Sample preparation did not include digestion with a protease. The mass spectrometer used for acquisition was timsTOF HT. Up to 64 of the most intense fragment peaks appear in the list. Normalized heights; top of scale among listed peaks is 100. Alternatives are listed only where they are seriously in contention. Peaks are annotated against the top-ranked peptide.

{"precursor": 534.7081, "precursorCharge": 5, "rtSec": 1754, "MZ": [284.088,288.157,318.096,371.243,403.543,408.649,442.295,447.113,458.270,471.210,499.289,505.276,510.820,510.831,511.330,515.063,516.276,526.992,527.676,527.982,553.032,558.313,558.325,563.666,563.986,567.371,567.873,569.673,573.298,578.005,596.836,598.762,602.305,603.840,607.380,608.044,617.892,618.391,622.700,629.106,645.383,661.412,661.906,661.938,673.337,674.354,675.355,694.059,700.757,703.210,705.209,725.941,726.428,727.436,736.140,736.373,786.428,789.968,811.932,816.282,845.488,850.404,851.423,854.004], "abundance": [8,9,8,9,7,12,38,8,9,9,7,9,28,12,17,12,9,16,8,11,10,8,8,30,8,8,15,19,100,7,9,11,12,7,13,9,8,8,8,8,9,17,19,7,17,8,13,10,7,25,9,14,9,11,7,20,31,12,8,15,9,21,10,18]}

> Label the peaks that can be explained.
371.243 is b3, 442.295 is y8 2+, 458.270 is b4, 499.289 is internal IQKE, 510.820 is y9 2+, 526.992 is y14 3+, 567.371 is y10 2+, 569.673 is y15 3+, 573.298 is b5, 617.892 is y11 2+, 618.391 is y11 2+ M+1, 645.383 is y17 3+, 661.412 is y12 2+, 725.941 is y13 2+, 736.373 is b6, 789.968 is y14 2+, 845.488 is y15-NH3 2+, 850.404 is b7, 854.004 is y15 2+

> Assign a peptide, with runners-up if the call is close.
RTLSDYNIQKESTLHLVLRLRGG (90%)

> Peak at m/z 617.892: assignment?
The ion observed at m/z 617.892 is y11 2+. It represents the last 11 residues (TLHLVLRLRGG), charge 2+.

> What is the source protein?
Ubiquitin-ribosomal protein eS31 fusion protein (Rps27a, P62983), residues 54 to 76; it is shared, with other genes numbering 4.

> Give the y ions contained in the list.
y8, y9, y10, y11, y12, y13, y14, y15 and y17.

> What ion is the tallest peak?
It is b5 at m/z 573.298: the first 5 residues (RTLSD), charge 1+.